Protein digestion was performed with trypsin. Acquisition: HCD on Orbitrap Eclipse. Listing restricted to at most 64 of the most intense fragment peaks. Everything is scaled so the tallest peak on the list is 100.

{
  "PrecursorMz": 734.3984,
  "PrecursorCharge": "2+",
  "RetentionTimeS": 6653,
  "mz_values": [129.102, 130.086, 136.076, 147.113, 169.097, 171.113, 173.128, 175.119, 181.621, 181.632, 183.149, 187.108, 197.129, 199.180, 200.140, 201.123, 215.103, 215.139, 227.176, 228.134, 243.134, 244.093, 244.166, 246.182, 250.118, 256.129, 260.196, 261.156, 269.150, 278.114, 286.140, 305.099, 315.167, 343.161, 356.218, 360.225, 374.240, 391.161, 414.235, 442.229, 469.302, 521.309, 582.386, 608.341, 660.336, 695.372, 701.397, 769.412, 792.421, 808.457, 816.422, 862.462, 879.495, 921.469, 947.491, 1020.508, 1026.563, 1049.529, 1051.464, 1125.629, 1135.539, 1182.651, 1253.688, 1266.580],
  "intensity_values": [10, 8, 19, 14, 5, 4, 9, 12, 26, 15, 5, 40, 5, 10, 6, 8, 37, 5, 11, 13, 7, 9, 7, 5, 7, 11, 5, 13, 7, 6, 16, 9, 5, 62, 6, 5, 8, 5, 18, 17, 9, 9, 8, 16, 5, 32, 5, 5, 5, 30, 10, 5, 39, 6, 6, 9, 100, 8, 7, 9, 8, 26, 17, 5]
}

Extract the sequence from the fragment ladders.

The precursor is at m/z 734.3984, its charge is 2+, and its neutral mass is 1466.782 Da.

The y-ion series, read from the C-terminus, with a start of 19.018 (water plus a proton):
y1 147.113: +128.095 = K
y2 261.156: +114.043 = N
y3 374.240: +113.084 = L/I
y4 521.309: +147.069 = F
y5 608.341: +87.032 = S
y6 695.372: +87.031 = S
y7 808.457: +113.085 = L/I
y8 879.495: +71.038 = A
y9 1026.563: +147.068 = F
y10 1125.629: +99.066 = V
y11 1182.651: +57.022 = G
y12 1253.688: +71.037 = A
What remains between the final y ion and the whole peptide (MH+)? 214.10 = a mass that would fit D + V

The b ions, taken from the N-terminus, build up from a proton (1.007):
b2 215.103: +214.096 = a mass that would fit D + V
b3 286.140: +71.037 = A
b4 343.161: +57.021 = G
b5 442.229: +99.068 = V
b7 660.336: +218.107 = a mass that would fit A + F
b? 947.491: +287.155 = a mass that would fit M + R

These steps get as far as <gap 214.096>AGVFALSSFLNK, leaving the gaps open. L = Leu or Ile.

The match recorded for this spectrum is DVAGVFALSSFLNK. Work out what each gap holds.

Gap 214.096 -> DV (214.095)
Peptide mass: 1466.777 Da (calculated).

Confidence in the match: 99%
Explained peaks: y(1)-H2O (129.102); y(1)-NH3 (130.086); y(1) (147.113); VA internal (171.113); LS-CO internal (173.128); a(2) (187.108); LN-CO internal (200.140); LS internal (201.123); b(2) (215.103); LN internal (228.134); y(2) (261.156); b(3) (286.140); a(4) (315.167); b(4) (343.161); y(3) (374.240); a(5) (414.235); b(5) (442.229); y(4) (521.309); y(5) (608.341); b(7) (660.336); y(6) (695.372); y(7) (808.457); y(8)-NH3 (862.462); y(8) (879.495); b(10) (947.491); y(9) (1026.563); y(10) (1125.629); y(11) (1182.651); y(12) (1253.688)